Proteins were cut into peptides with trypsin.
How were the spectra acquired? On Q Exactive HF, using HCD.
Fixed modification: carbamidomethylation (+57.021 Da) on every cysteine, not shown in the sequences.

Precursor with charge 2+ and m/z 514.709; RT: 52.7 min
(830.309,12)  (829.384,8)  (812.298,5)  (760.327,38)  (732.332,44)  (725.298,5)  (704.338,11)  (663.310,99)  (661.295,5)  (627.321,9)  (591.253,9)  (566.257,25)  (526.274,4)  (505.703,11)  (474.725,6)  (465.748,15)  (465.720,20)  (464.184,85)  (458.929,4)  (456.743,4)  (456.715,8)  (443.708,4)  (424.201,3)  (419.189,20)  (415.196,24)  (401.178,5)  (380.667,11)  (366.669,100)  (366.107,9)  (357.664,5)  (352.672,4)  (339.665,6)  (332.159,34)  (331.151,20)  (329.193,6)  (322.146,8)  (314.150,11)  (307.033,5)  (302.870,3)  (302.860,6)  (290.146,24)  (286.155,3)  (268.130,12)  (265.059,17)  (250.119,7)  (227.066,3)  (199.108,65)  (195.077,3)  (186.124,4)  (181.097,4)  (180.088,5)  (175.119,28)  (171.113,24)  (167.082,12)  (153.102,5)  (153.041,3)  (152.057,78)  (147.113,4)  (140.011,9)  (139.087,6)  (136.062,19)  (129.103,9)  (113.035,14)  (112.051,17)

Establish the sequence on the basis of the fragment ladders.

The precursor appears at m/z 514.709 with charge 2+; its neutral mass is 1027.403 Da.

Reading from the C-terminal end, the y series starts at water plus a proton (19.018):
y1 175.119: +156.101 = R
y2 290.146: +115.027 = D
y3 419.189: +129.043 = E
y4 566.257: +147.068 = F
y5 663.310: +97.053 = P
y6 830.309: +166.999 = S(+79.97)
Difference between MH+ and the last y ion: 198.10 = a gap that may be P + T (this step gives no order)

b-ion series, N-terminus onward, starting at 1.007 (a proton):
b2 199.108: +198.101 = a gap that may be P + T (this step gives no order)
b3 366.107: +166.999 = S(+79.97)

These steps get as far as <gap 198.101>S(ph)PFEDR, leaving the gaps open.

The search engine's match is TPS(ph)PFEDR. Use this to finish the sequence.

The gap of 198.101 is TP, calculated 198.100.
The peptide's calculated mass is 1027.401 Da.

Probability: 99%
Fragment matches: 171.113 = a2 | 175.119 = y1 | 181.097 = b2-H2O | 199.108 = b2 | 265.059 = int(PS(ph)) | 268.130 = b3-H3PO4 | 290.146 = y2 | 332.159 = y5 2+ | 366.107 = b3 | 366.669 = y6-H3PO4 2+ | 401.178 = y3-H2O | 415.196 = y7-H3PO4 2+ | 419.189 = y3 | 464.184 = y7 2+ | 465.720 = p-H3PO4 2+ | 505.703 = p-H2O 2+ | 566.257 = y4 | 663.310 = y5 | 732.332 = y6-H3PO4 | 812.298 = y6-H2O | 829.384 = y7-H3PO4 | 830.309 = y6